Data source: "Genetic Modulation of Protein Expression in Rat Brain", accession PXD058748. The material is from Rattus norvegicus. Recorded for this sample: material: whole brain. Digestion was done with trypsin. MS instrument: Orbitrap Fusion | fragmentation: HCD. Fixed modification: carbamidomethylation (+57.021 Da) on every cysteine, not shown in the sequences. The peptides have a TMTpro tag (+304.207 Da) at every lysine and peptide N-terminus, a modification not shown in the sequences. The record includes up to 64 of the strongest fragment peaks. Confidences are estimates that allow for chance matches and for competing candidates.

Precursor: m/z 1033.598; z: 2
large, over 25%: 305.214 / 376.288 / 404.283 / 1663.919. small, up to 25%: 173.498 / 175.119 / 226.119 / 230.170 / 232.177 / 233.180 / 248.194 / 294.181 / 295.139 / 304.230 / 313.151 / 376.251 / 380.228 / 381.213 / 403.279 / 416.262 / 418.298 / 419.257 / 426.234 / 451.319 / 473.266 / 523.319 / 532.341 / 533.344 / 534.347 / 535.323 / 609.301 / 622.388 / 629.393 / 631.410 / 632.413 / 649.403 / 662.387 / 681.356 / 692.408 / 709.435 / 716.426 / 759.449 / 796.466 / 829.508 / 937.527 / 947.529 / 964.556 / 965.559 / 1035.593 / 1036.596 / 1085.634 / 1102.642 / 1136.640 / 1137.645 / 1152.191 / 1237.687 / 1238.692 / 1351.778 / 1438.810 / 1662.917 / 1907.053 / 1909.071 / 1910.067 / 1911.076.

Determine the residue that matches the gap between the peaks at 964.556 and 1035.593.
A gap of 71.037 fits alanine (A), residue mass 71.037.

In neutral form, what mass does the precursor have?
It comes to 2065.181 Da, via (m/z − 1.00728) × 2.

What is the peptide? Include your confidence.
1. VPQSLTTAPASPPVLQR: secure

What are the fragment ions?
175.119 (y1); 416.262 (y3); 709.435 (y6); 796.466 (y7); 964.556 (y9); 1035.593 (y10); 1136.640 (y11); 1237.687 (y12); 1662.917 (y16); 404.283 (b1); 629.393 (b3); 716.426 (b4); 829.508 (b5); 1102.642 (b8); 692.408 (y6-17); 947.529 (y9-17); 376.288 (a1); 226.119 (int(PQ)); 294.181 (int(PPV)); 295.139 (int(PQS-18)); 313.151 (int(PQS)); 381.213 (int(SPPV)); 426.234 (int(PQSL)); 535.323 (int(PPVLQ)); 305.214 (intact tag); 1036.596 (y10 13C)

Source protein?
Apical junction component 1 homolog (Ajm1, D3ZTF0), residues 99 to 115; number of other genes with the same peptide: 1.